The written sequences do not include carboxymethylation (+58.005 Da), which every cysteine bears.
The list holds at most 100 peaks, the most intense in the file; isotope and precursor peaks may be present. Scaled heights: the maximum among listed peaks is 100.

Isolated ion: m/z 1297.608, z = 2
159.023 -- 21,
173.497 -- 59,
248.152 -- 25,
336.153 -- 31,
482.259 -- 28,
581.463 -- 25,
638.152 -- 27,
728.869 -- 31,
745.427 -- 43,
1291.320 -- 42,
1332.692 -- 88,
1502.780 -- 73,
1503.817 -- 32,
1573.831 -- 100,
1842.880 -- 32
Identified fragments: y6 = 745.427; y12 = 1332.692; y14 = 1502.780; y15 = 1573.831
Candidate peptides:
#1 LNEDMACSVAGITSDANVLTNELR	low
Neutral mass: 2593.201 Da

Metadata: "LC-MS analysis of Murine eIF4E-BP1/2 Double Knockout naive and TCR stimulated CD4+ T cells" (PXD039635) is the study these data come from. Taxonomy: Mus musculus. Sample conditions: material: CD4+ T cells. Peptides were generated by digestion with trypsin. MS/MS acquired on Orbitrap Fusion.